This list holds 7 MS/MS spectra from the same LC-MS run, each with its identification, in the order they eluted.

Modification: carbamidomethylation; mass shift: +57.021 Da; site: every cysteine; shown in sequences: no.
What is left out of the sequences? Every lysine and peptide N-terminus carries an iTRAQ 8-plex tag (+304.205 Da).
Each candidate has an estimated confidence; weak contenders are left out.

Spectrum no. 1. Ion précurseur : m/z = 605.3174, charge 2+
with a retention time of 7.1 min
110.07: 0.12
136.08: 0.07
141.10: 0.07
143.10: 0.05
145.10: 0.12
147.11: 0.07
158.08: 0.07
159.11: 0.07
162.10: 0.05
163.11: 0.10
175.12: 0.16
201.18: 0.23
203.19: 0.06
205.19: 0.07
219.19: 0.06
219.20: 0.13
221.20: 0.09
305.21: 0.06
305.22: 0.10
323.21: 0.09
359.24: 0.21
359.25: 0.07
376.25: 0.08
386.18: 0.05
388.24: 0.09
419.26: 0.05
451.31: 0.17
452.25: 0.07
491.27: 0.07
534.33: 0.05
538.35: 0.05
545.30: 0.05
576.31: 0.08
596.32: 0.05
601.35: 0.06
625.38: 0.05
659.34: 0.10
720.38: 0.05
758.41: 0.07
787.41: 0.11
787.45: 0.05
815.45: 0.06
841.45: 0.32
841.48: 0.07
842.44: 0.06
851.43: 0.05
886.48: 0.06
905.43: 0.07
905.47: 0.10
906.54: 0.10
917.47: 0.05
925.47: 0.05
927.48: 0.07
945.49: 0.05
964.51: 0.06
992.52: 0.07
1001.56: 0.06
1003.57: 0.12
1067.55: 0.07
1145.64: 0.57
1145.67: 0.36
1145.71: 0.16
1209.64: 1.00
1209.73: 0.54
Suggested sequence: M(+15.99)VNADLAR (fairly high)
PTMs: oxidation on M1
Bond coverage: 6 of 7
Precursor neutral mass: 1208.620 Da
Annotated peaks:
175.12  y1+
359.24  y3+
545.30  y5+
659.34  y6+
758.41  y7+
452.25  b1+
851.43  b5+
964.51  b6+
596.32  parent-H2O++
305.21  cleaved tag

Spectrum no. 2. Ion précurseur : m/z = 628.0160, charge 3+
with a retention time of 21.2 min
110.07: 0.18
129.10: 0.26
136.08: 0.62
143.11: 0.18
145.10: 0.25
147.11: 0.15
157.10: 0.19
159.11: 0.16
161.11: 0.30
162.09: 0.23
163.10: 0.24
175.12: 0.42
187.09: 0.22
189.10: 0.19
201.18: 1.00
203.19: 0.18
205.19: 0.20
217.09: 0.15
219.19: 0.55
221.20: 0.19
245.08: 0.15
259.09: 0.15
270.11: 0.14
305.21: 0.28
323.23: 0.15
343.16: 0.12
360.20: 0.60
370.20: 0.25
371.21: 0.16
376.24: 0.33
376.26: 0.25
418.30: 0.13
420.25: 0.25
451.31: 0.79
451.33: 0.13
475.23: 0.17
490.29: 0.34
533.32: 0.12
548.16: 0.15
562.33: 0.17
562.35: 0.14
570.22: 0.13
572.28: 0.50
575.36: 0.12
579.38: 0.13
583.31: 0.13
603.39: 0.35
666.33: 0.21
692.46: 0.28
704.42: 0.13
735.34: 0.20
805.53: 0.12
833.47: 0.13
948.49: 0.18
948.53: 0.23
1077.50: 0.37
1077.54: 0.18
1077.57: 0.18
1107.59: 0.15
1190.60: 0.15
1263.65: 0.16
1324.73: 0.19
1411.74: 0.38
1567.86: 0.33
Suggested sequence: ANLTEDEILQK (high)
PTMs: only the fixed ones
Bond coverage: 10 of 10
Precursor neutral mass: 1881.026 Da
Annotated peaks:
451.31  y1+
579.38  y2+
692.46  y3+
805.53  y4+
376.24  b1+
490.29  b2+
603.39  b3+
704.42  b4+
833.47  b5+
948.49  b6+
1077.54  b7+
1190.60  b8+
562.35  y2-NH3+
305.21  cleaved tag

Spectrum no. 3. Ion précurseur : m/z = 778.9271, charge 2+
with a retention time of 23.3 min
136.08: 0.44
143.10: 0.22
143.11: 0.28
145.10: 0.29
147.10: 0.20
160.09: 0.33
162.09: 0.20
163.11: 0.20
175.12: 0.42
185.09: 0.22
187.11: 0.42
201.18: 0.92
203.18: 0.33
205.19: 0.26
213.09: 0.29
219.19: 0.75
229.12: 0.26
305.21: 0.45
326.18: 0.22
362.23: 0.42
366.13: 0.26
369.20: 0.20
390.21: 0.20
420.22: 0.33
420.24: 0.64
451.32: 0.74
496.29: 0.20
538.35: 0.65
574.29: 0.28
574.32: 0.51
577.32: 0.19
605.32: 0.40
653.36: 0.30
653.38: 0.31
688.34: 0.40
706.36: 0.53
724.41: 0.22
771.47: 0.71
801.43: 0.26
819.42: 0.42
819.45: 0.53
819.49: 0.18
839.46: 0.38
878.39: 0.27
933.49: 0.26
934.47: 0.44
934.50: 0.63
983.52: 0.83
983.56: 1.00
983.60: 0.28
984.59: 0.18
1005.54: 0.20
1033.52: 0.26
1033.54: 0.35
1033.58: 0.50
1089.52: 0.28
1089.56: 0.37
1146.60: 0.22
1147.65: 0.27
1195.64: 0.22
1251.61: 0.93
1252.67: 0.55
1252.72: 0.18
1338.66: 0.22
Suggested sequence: GPDPDLVAIAER (fairly high)
PTMs: only the fixed ones
Bond coverage: 4 of 11
Precursor neutral mass: 1555.840 Da
Annotated peaks:
175.12  y1+
771.47  y7+
983.56  y9+
1195.64  y11+
362.23  b1+
574.32  b3+
653.36  b4-H2O+
305.21  cleaved tag

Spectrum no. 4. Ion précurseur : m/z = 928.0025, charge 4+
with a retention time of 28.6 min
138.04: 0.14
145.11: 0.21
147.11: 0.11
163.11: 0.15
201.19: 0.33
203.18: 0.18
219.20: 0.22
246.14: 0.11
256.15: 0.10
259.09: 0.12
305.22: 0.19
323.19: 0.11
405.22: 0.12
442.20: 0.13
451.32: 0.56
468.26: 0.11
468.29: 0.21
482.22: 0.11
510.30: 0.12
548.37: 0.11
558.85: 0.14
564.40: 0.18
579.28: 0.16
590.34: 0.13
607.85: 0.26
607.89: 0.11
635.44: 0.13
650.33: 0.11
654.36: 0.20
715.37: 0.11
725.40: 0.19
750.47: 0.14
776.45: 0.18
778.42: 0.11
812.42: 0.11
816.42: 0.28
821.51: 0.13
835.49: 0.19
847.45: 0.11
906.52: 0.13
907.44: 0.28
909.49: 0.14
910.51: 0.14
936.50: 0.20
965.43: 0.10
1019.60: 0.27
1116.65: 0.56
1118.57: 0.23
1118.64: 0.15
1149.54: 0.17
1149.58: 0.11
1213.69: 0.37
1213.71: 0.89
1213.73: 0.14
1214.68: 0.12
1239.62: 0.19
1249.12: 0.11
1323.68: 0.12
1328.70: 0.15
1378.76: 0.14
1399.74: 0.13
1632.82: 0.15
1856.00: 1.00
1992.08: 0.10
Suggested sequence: YWAPNPHTGVFGPPAGTDQPTPPPTADAIK (fairly high)
PTMs: only the fixed ones
Bond coverage: 15 of 29
Precursor neutral mass: 3707.981 Da
Annotated peaks:
451.32  y1+
564.40  y2+
635.44  y3+
750.47  y4+
821.51  y5+
1019.60  y7+
1116.65  y8+
558.85  y8++
1213.71  y9+
468.29  b1+
654.36  b2+
725.40  b3+
936.50  b5+
1328.70  b9+
816.42  b12++
1149.58  b19++
1239.62  b21-H2O++
405.22  internal TGVF
305.22  cleaved tag

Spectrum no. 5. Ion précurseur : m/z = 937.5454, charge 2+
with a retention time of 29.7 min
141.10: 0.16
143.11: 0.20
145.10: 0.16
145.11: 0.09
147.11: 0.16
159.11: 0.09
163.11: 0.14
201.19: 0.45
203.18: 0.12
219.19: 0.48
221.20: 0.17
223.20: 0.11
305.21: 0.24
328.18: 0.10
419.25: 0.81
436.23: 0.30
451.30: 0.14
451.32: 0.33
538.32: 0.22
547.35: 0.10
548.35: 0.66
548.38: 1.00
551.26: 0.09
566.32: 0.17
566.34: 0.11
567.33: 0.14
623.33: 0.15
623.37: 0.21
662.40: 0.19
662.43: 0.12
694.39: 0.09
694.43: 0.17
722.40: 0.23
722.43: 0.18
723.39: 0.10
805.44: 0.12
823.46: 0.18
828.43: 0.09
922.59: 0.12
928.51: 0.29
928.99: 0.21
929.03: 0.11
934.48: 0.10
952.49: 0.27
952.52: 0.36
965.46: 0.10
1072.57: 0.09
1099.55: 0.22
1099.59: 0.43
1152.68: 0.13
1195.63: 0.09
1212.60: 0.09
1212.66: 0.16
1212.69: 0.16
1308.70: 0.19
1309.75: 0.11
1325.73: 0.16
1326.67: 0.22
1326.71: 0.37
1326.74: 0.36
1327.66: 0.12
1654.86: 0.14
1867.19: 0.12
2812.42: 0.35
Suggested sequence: NFGVTEFINPK (high)
PTMs: only the fixed ones
Bond coverage: 9 of 10
Precursor neutral mass: 1873.076 Da
Annotated peaks:
451.32  y1+
548.38  y2+
1152.68  y7+
419.25  b1+
566.32  b2+
722.40  b4+
823.46  b5+
952.52  b6+
1099.59  b7+
1212.66  b8+
1326.71  b9+
805.44  b5-H2O+
934.48  b6-H2O+
1195.63  b8-NH3+
1308.70  b9-H2O+
538.32  a2+
928.51  parent-H2O++
929.03  parent-NH3++
305.21  cleaved tag

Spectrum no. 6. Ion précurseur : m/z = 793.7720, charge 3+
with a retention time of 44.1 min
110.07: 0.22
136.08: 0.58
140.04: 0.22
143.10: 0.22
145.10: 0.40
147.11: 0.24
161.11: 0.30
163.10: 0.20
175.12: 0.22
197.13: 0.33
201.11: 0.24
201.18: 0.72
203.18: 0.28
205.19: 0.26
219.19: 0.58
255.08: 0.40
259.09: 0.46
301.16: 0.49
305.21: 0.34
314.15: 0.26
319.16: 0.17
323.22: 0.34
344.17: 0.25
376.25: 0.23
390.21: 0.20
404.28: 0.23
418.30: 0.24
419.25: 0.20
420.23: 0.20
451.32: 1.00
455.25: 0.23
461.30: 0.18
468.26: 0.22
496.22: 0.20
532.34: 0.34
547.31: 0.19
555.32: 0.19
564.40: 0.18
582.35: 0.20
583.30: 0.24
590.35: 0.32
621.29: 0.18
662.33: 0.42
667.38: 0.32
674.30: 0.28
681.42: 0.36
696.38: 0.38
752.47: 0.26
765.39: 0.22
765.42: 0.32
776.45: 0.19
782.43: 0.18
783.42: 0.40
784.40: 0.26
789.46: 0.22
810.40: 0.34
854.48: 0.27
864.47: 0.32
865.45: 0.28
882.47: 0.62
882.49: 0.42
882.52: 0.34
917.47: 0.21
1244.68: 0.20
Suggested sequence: DYLSVPVTTAEFAVMK (fairly high)
PTMs: only the fixed ones
Bond coverage: 9 of 15
Precursor neutral mass: 2378.294 Da
Annotated peaks:
451.32  y1+
582.35  y2+
681.42  y3+
752.47  y4+
420.23  b1+
583.30  b2+
696.38  b3+
783.42  b4+
882.49  b5+
882.52  y5-NH3+
765.42  b4-H2O+
864.47  b5-H2O+
555.32  a2+
854.48  a5+
136.08  immonium Y
305.21  cleaved tag

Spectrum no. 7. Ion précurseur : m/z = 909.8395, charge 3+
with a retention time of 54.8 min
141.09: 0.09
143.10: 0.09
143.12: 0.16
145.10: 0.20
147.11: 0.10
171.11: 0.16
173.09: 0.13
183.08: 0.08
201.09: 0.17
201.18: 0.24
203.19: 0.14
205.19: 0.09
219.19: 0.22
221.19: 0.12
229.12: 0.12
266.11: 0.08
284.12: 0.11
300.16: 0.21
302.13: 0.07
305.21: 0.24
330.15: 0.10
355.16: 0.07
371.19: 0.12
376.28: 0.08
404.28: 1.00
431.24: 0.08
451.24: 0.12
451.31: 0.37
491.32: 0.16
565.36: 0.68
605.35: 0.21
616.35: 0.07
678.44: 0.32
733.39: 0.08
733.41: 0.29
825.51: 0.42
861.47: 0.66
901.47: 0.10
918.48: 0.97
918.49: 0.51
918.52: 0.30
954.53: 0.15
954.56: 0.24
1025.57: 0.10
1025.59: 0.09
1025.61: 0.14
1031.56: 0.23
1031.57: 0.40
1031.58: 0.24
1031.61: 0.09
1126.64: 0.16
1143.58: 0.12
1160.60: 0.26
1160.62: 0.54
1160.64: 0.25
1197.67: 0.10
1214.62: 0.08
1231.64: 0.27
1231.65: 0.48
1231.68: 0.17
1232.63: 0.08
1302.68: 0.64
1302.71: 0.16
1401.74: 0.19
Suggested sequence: VSNQQGLEAAVEATAEFLNK (high)
PTMs: only the fixed ones
Bond coverage: 19 of 19
Precursor neutral mass: 2726.497 Da
Annotated peaks:
451.31  y1+
565.36  y2+
678.44  y3+
825.51  y4+
954.56  y5+
1025.59  y6+
1126.64  y7+
1197.67  y8+
404.28  b1+
491.32  b2+
605.35  b3+
733.41  b4+
861.47  b5+
918.49  b6+
1031.58  b7+
1160.62  b8+
1231.65  b9+
1302.71  b10+
1401.74  b11+
901.47  b6-NH3+
1143.58  b8-NH3+
1214.62  b9-NH3+
376.28  a1+
143.12  internal GL-CO
171.11  internal GL
173.09  internal AT
183.08  internal EA-H2O
201.09  internal EA
229.12  internal VE
302.13  internal EAT
305.21  cleaved tag

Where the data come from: Source species: Arachis hypogaea. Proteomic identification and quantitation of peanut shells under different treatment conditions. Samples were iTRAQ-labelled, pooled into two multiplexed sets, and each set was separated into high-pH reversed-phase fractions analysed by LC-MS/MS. Sample conditions: run type: fraction series; material: shell; extract: high-pH reversed-phase peptide fraction; itraq channels: mixed treatment conditions. enzyme=trypsin. The instrument used was TripleTOF 5600.